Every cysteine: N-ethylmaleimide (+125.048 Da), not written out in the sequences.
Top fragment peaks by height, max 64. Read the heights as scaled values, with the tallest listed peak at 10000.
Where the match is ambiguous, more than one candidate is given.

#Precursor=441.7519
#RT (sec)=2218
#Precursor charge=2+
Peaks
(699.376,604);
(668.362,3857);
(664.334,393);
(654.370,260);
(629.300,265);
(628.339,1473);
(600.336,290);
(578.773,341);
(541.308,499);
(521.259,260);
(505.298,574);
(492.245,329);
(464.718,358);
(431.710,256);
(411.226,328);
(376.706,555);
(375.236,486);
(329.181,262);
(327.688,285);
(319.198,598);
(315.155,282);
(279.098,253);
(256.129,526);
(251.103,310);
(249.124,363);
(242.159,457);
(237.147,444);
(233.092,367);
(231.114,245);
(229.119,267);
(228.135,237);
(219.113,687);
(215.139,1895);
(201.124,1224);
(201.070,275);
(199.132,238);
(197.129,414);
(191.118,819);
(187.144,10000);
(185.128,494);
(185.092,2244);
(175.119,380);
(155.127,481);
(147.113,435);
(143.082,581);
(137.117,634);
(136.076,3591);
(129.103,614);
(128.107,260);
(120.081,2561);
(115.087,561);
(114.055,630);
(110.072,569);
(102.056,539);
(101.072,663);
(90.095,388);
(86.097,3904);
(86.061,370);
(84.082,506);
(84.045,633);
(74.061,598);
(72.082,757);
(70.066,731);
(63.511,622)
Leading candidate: TIYSVTAK
Certainty: 0.95
Not ruled out: -
Molecular formula: C40H67N9O13 | Calculated monoisotopic mass: 881.4858 Da | Explained intensity: 54% | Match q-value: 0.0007 | Protein's organism: Drosophila melanogaster
Ions assigned:
y(1) 147.113
y(3) 319.198
y(5) 505.298
y(6) 668.362
b(2) 215.139
y(1)-H2O 129.103
y(2)-NH3 201.124
b(2)-H2O 197.129
a(1) 74.061
a(2) 187.144
YS-H2O internal 233.092
YS internal 251.103
imm V 72.082
imm K-NH3 84.082
imm L/I 86.097
imm Y 136.076

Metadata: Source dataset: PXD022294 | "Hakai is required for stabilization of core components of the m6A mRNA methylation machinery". The sample originates from Drosophila melanogaster. Conditions of this sample: strain: S2R+; material: cells; silac mix: Hakai knockdown (heavy) vs lacZ control knockdown (light), forward. Cleavage enzyme: trypsin. Instrument = Q Exactive Plus; fragmentation = HCD.